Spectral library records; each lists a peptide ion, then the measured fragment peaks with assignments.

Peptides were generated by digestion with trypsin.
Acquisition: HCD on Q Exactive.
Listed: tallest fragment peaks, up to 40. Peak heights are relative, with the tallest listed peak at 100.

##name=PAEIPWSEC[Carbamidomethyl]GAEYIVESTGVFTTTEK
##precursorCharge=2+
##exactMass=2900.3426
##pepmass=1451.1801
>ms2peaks
256.1440 / 10.4 "internal PW-CO"
270.1441 / 4.9 "a3"
284.1388 / 15.7 "internal PW"
298.1392 / 100.0 "b3"
371.1712 / 7.1 "internal PWS"
377.2019 / 7.8 "y3"
383.2281 / 22.8 "a4"
395.1917 / 5.5
411.2229 / 27.2 "b4"
478.2501 / 14.1 "y4"
482.2030 / 5.5
500.2136 / 9.2 "internal PWSE"
508.2780 / 6.0 "b5"
579.2978 / 15.6 "y5"
660.2436 / 5.2 "internal PWSEC[Carbamidomethyl]"
726.3660 / 26.1 "y6"
882.4547 / 12.4 "y8"
917.3436 / 9.6
983.5013 / 8.5 "y9"
1070.5400 / 17.8 "y10"
1080.4091 / 9.6
1193.4908 / 7.2
1199.5811 / 16.4 "y11"
1246.0731 / 5.0 "y22++"
1246.5717 / 19.3
1298.6467 / 20.7 "y12"
1411.7283 / 11.5 "y13"
1574.7925 / 8.6 "y14"
1575.8024 / 11.5 "y14 isotope"
1703.8280 / 6.9 "y15"
1704.8378 / 9.9 "y15 isotope"
1831.9020 / 6.1 "y17"
1832.8964 / 9.7 "y17 isotope"
1991.9283 / 5.3 "y18"
1992.9259 / 7.5 "y18 isotope"
2121.9692 / 6.0
2207.9973 / 5.3 "y20"
2208.9980 / 10.8 "y20 isotope"
2491.1338 / 10.6 "y22"
2492.1416 / 25.4 "y22 isotope"
$$$$
Posterior probability: 0.98

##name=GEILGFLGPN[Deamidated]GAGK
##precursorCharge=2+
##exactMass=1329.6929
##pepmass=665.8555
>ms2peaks
102.0552 / 15.7 "immonium E"
104.0530 / 12.3
110.0714 / 12.6
120.0808 / 100.0 "immonium F"
129.1022 / 37.1 "y1-H2O"
130.0862 / 15.5 "y1-NH3"
136.0755 / 42.0
143.0813 / 11.7
147.1126 / 22.4 "y1"
159.0763 / 18.0 "a2"
159.0914 / 16.1
175.1188 / 14.0
187.0711 / 70.4 "b2"
199.1802 / 43.6 "internal IL-CO"
201.1231 / 13.9
204.1341 / 15.3 "y2"
215.1387 / 11.6
227.1750 / 25.0 "internal IL"
244.0925 / 11.1 "internal N[Deamidated]GA"
249.1230 / 20.7
272.1597 / 21.3 "a3"
275.1707 / 18.7 "y3"
277.1179 / 18.9
300.1549 / 76.4 "b3"
318.1805 / 15.5 "internal LGF"
332.1921 / 49.5 "y4"
357.1761 / 13.7
392.1445 / 26.5
447.2193 / 31.4 "y5"
526.2618 / 11.5
544.2719 / 53.8 "y6"
601.2933 / 76.0 "y7"
714.3771 / 33.4 "y8"
715.3930 / 18.6
728.4647 / 13.4
814.4409 / 11.9
827.5323 / 11.4
861.4443 / 15.0 "y9"
918.4661 / 54.5 "y10"
1031.5510 / 15.7 "y11"
$$$$
Posterior probability: 0.99